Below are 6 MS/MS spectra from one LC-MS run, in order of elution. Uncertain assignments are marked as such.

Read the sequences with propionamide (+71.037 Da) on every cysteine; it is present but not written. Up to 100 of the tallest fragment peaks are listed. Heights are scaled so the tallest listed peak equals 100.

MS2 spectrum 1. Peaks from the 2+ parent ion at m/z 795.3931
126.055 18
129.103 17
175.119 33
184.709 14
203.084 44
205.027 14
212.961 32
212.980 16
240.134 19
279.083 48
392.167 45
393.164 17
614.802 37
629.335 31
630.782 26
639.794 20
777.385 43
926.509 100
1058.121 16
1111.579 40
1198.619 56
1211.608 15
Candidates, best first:
- M(ox)MLSGGAPLSPQTQR - uncertain
- MM(ox)LSGGAPLSPQTQR - outside chance
The peaks do not settle the modification site.
Source protein: long-chain-fatty-acid--CoA ligase (ACSL4, F1MBW3); Precursor neutral mass: 1588.772 Da
Fragment annotation, assuming the first: y1 at 175.119, b2 at 279.083, b3 at 392.167, y5 at 629.335, y8 at 926.509, y11 at 1111.579, y12 at 1198.619

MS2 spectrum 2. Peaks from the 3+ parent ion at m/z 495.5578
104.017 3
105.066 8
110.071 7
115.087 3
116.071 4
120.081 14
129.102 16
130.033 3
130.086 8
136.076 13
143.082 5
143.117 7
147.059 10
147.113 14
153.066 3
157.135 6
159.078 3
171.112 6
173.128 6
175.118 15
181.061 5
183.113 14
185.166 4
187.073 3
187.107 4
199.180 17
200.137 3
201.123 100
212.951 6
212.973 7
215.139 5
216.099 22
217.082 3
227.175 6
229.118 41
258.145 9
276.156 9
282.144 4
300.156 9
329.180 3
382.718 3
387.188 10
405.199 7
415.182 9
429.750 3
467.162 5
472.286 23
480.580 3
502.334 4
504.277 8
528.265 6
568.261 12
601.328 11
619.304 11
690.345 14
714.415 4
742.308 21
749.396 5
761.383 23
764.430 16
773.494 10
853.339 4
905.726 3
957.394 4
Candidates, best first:
- DLEGLSQCYEEK - secure
Precursor mass error: +1.0 ppm; Precursor neutral mass: 1483.652 Da
Fragment annotation: y1-H2O at 129.102, y1-NH3 at 130.086, immonium Y at 136.076, GL-CO internal at 143.117, y1 at 147.113, EG-CO internal at 159.078, GL internal at 171.112, EG internal at 187.073, a2 at 201.123, SQ internal at 216.099, b2 at 229.118, y2-H2O at 258.145, y2 at 276.156, LEG-H2O internal at 282.144, LEG internal at 300.156, LSQ internal at 329.180, y3-H2O at 387.188, y3 at 405.199, b4 at 415.182, CYE internal at 467.162, b5 at 528.265, y4 at 568.261, y5 at 742.308, y6-NH3 at 853.339, y7 at 957.394

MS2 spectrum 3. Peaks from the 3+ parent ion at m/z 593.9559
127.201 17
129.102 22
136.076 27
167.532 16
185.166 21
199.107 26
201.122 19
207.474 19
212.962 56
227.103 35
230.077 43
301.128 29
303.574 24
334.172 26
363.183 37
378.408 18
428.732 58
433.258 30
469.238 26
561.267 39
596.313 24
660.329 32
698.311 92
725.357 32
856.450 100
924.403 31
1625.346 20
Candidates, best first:
- GGDPNKEPEPVVHYEI - probable
Precursor mass error: -0.9 ppm; Precursor neutral mass: 1778.846 Da
Fragment annotation: immonium Y at 136.076, EP-CO internal at 199.107, EP internal at 227.103, b3 at 230.077, HY internal at 301.128, y7^2 at 428.732, PVVH internal at 433.258, PNKE internal at 469.238, y4 at 561.267, y5 at 660.329, b7 at 698.311, PVVHYE internal at 725.357, y7 at 856.450, b9 at 924.403

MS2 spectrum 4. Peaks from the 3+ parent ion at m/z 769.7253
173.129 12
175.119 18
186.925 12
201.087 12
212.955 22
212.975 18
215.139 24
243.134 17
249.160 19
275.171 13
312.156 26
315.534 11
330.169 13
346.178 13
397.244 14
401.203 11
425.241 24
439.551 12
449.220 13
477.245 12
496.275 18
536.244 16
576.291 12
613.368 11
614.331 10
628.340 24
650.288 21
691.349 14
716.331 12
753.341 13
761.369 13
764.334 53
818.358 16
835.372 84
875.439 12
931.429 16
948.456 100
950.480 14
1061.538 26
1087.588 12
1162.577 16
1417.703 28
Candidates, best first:
- ELSIAYGGVGPTTILANNSCQK - secure
Precursor mass error: -1.5 ppm; Precursor neutral mass: 2306.154 Da
Fragment annotation: a2 at 215.139, b2 at 243.134, y2 at 275.171, b3-H2O at 312.156, b3 at 330.169, b4-H2O at 425.241, y3 at 449.220, b5-H2O at 496.275, y4 at 536.244, y5 at 650.288, y6 at 764.334, y7-NH3 at 818.358, y7 at 835.372, y8-NH3 at 931.429, y8 at 948.456, y9 at 1061.538, y10 at 1162.577, y13 at 1417.703

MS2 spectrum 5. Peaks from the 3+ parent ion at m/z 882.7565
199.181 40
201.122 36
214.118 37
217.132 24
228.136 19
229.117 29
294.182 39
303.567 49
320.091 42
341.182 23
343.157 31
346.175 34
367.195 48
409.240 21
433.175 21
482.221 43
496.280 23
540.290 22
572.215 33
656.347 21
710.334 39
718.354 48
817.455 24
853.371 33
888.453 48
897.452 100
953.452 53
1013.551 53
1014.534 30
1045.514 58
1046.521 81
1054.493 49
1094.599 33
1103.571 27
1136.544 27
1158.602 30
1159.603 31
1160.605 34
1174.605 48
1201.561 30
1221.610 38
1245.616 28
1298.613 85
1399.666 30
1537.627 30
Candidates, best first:
- GM(ox)DLSGIYPPVTTPFTATAEVDYGK - secure
Precursor mass error: -3.6 ppm; Source protein: 4-hydroxy-2-oxoglutarate aldolase, mitochondrial (HOGA1, Q0P5I5); Precursor neutral mass: 2645.248 Da
Fragment annotation: PPV internal at 294.182, b3 at 320.091, TPF internal at 346.175, y3 at 367.195, b4 at 433.175, y4 at 482.221, y6 at 710.334, b8 at 853.371, y17-H2O^2 at 888.453, y17^2 at 897.452, y9 at 953.452, y10 at 1054.493, y11 at 1201.561, y23^2 at 1221.610, y12 at 1298.613, y13 at 1399.666

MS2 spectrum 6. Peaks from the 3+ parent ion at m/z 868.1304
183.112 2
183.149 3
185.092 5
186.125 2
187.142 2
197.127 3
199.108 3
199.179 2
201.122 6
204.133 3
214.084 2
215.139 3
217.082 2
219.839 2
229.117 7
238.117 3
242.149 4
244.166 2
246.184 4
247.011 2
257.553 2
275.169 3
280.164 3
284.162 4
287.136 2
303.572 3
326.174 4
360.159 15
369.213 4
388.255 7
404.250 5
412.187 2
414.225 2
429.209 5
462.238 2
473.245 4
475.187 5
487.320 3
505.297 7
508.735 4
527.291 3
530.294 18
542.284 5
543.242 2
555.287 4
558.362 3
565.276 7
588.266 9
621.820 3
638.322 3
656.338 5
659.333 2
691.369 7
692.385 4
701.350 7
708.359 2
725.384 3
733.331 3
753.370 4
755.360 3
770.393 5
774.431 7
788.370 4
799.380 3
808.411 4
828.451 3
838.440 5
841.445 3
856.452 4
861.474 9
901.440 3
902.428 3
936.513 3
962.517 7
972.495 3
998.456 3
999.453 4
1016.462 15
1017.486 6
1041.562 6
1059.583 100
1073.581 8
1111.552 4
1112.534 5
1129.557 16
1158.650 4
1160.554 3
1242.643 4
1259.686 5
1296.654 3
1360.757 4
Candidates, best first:
- LDMLDLSNNLLTTVPTGLWTSLGK - secure
Precursor mass error: -1.2 ppm; Source protein: Leucine rich alpha-2-glycoprotein 1 (LRG1, A0AAA9TBW3); Precursor neutral mass: 2601.369 Da
Fragment annotation: y2-H2O at 186.125, LT-CO internal at 187.142, VP internal at 197.127, PT internal at 199.108, a2 at 201.122, y2 at 204.133, LT internal at 215.139, b2 at 229.117, b3 at 360.159, PTGL internal at 369.213, y4 at 404.250, LSNN internal at 429.209, b4 at 473.245, DMLD internal at 475.187, y5 at 505.297, y10^2 at 530.294, b5 at 588.266, PTGLWT internal at 656.338, y6 at 691.369, b6 at 701.350, b7 at 788.370, y8 at 861.474, b8 at 902.428, y9 at 962.517, b9-H2O at 998.456, b9-NH3 at 999.453, b9 at 1016.462, y10-H2O at 1041.562, y10 at 1059.583, b10-H2O at 1111.552, b10-NH3 at 1112.534, b10 at 1129.557, y11 at 1158.650, b11 at 1242.643, y12 at 1259.686, y13 at 1360.757
Likely co-fragmented peptide: ASDSPIDLFYGDFVGEISEAVIQK [z=3] - y2 at 275.169, y3 at 388.255, y4 at 487.320, y5 at 558.362, y7 at 774.431, b8 at 799.380, y10 at 1073.581

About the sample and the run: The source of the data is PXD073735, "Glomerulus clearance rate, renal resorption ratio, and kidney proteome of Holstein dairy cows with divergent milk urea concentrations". The sample was obtained from Bos taurus. Recorded for this sample: strain: German Holstein; material: kidney cortex and medulla; medium: total mixed ration, 15% crude protein. The protease here was trypsin. The instrument was Q Exactive HF.